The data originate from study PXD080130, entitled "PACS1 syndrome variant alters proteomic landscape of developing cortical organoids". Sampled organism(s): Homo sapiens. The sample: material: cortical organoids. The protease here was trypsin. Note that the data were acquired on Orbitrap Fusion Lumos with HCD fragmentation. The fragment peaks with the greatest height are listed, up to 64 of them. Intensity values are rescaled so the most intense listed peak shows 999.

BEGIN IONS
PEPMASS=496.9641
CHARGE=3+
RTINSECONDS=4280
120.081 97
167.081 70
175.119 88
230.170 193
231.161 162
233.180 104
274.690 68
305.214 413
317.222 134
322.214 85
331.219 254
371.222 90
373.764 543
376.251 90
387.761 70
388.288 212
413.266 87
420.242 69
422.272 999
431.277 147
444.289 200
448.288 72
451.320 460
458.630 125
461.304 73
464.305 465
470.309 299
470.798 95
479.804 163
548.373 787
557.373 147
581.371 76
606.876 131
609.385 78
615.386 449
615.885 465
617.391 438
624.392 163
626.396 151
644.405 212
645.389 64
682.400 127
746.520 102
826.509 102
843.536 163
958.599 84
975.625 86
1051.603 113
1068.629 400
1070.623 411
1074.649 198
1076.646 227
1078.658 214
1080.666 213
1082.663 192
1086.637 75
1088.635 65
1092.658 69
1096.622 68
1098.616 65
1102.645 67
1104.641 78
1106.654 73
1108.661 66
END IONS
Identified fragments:
451.320	y1 +K[+304.2071]
548.373	y2 +P
274.690	y2 2+
231.161	b1 2+ +[+304.2071]-R
331.219	b3 2+ +LS
387.761	b4 2+ +L
617.391	y3-H3PO4
557.373	b2-NH3
644.405	b3-NH3
322.214	b3-H2O 2+
843.536	b5-H3PO4
422.272	b5-H3PO4 2+
470.798	b6-H3PO4 2+
464.305	precursor-H3PO4 3+
305.214	intact tag
Matches:
- [+304.2071]-RLSLS[+79.9663]PK[+304.2071]: 75%
- anything else: 25%